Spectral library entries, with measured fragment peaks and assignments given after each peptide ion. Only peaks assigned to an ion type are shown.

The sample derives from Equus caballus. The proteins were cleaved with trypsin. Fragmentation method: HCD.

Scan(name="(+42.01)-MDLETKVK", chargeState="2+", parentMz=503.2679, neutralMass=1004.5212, peaks=[(146.063,999,"a(1)"),(147.113,371,"y(1)"),(174.058,818,"b(1)"),(246.181,260,"y(2)"),(289.085,353,"b(2)"),(329.218,155,"int TKV"),(358.162,177,"int DLE"),(374.275,184,"y(3)"),(459.207,153,"int DLET"),(475.323,490,"y(4)"),(586.354,222,"y(5)-H2O"),(604.367,667,"y(5)"),(717.455,234,"y(6)"),(832.477,600,"y(7)")])
Match confidence: 0.99